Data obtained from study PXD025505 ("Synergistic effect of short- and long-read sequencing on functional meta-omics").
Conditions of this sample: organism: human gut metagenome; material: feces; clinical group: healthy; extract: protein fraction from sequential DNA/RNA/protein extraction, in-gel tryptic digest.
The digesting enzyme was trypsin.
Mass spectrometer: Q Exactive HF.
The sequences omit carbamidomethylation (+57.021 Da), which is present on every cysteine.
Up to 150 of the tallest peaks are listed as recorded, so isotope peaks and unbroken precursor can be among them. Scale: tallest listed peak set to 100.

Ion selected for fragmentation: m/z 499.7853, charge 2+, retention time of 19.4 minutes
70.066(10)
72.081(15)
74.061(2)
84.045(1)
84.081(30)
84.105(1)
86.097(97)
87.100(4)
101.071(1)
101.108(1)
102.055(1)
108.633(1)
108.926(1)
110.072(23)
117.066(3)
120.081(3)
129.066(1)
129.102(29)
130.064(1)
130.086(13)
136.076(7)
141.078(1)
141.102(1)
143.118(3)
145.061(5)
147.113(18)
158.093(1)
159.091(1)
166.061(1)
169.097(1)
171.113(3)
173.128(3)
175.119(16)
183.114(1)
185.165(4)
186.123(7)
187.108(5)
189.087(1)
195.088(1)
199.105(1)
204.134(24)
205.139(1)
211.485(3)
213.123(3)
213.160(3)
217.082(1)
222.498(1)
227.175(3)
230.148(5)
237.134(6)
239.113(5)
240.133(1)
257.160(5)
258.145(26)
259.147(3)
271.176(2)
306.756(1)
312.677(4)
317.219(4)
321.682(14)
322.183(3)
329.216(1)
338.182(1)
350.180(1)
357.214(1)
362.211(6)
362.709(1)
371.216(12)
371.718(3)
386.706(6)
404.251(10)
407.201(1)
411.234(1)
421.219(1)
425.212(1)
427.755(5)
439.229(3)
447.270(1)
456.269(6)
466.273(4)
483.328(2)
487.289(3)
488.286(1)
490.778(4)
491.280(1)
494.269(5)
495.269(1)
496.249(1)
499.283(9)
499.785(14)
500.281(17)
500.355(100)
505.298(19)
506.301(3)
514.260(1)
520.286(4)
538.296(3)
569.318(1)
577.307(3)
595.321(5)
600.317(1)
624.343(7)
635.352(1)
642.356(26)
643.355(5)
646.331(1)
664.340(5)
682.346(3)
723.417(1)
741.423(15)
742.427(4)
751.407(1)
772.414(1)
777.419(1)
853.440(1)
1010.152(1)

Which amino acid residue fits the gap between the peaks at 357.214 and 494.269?
A difference of 137.055 is observed; it matches histidine (H), residue mass 137.059.

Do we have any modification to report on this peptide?
No reportable modification.

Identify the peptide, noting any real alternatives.
SGIVHTSIGK
P(correct): 0.99

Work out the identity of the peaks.
72.08 -> V immonium | 74.06 -> T immonium | 84.08 -> K-NH3 immonium | 86.10 -> L/I immonium | 87.10 -> L/I immonium isotope | 101.11 -> K immonium | 110.07 -> H immonium | 117.07 -> a2 | 129.10 -> y1-H2O | 130.09 -> y1-NH3 | 143.12 -> int. GI-CO | 145.06 -> b2 | 147.11 -> y1 | 171.11 -> int. GI | 185.17 -> int. IV-CO | 186.12 -> y2-H2O | 187.11 -> y2-NH3 | 189.09 -> int. TS | 204.13 -> y2 | 205.14 -> y2 isotope | 213.16 -> int. IV | 230.15 -> a3 | 237.13 -> int. VH | 239.11 -> int. HT | 240.13 -> b3-H2O | 258.15 -> b3 | 259.15 -> b3 isotope | 312.68 -> y6-H2O++ | 317.22 -> y3 | 321.68 -> y6++ | 322.18 -> y6++ isotope | 329.22 -> a4 | 338.18 -> int. VHT | 357.21 -> b4 | 362.21 -> y7-H2O++ | 362.71 -> y7-H2O++ isotope | 371.22 -> y7++ | 371.72 -> y7++ isotope | 404.25 -> y4 | 425.21 -> int. VHTS | 427.76 -> y8++ | 439.23 -> int. HTSI | 456.27 -> y9++ | 487.29 -> y5-H2O | 490.78 -> parent-H2O++ | 491.28 -> parent-H2O++ isotope | 494.27 -> b5 | 495.27 -> b5 isotope | 499.79 -> parent++ | 505.30 -> y5 | 506.30 -> y5 isotope | 577.31 -> b6-H2O | 595.32 -> b6 | 624.34 -> y6-H2O | 642.36 -> y6 | 643.36 -> y6 isotope | 664.34 -> b7-H2O | 682.35 -> b7 | 723.42 -> y7-H2O | 741.42 -> y7 | 742.43 -> y7 isotope | 777.42 -> b8-H2O

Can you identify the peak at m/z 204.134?
The peak at m/z 204.134 comes from y2, that is, the last 2 residues (GK), charge 1+.

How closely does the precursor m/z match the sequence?
The calculated value is m/z 499.7851, and the resulting error is +0.4 ppm.

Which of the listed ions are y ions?
y1, y2, y3, y4, y5, y6, y7, y8 and y9.

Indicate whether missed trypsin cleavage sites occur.
Missed cleavages: none.